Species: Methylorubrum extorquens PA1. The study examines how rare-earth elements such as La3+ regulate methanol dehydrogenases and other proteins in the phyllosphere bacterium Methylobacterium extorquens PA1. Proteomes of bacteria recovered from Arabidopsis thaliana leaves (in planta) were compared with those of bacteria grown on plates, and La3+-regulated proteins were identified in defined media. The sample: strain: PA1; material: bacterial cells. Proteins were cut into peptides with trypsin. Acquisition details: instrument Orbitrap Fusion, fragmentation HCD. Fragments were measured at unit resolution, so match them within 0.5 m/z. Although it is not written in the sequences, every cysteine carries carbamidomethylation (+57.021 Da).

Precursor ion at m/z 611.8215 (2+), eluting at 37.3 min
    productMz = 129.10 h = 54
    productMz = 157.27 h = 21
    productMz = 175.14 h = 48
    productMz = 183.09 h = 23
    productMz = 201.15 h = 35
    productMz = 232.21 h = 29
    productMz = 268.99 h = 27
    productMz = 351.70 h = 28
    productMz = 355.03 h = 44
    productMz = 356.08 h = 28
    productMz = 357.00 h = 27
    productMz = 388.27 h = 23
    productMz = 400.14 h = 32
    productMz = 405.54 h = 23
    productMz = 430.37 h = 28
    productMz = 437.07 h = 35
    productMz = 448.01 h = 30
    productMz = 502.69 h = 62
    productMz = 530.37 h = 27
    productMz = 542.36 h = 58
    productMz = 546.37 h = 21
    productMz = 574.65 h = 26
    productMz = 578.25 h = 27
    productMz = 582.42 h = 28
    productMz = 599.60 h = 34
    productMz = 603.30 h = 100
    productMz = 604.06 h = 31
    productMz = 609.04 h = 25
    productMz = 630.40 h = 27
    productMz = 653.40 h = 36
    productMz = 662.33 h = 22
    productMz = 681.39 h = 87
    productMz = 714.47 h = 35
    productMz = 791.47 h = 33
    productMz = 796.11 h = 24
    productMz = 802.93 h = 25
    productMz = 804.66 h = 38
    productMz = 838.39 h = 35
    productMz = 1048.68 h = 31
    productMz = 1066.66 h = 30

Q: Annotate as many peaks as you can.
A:
y1	175.14
y4	582.42
y5	681.39
y9	1066.66
b5	542.36
b7	804.66
b9	1048.68
y1-H2O	157.27
a1	129.10
p-H2O++	603.30

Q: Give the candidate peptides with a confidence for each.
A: RGVNDVYLMR, near certain, 99%

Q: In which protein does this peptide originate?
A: 2-oxoglutarate dehydrogenase E1 component (sucA, Q8KTE5), residues 896 to 905; it is shared, with other genes numbering 2.

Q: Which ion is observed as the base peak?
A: m/z: 603.30 | Ion: p-H2O++ | Description: the whole peptide after loss of water

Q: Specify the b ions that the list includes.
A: b5, b7 and b9.